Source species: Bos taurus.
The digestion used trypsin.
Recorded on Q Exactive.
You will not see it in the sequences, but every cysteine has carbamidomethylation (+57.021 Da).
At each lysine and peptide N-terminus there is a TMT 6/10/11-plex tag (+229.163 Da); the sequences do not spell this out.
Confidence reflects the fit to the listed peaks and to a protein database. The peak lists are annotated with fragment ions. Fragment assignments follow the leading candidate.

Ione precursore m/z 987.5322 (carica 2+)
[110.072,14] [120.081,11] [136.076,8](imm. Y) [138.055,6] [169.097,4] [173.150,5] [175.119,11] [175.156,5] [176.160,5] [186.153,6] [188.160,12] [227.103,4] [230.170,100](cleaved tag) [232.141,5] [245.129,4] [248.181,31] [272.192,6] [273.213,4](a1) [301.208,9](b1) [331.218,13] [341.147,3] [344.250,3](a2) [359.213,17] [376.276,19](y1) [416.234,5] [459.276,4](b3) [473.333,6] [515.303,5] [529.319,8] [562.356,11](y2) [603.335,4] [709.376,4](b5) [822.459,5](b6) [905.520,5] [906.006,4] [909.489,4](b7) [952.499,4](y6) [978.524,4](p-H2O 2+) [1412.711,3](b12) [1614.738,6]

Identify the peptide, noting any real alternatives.
AASSYLSLTSSDWK
Estimated confidence: 99%

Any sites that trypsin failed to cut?
There are none.

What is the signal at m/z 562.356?
Peak at m/z 562.356, assigned y2: the last 2 residues (WK), charge 1+.

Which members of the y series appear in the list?
y1, y2 and y6.

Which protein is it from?
Ig-like domain-containing protein (A5PK72), residues 197 to 210 (not unique: other genes encoding it, 7).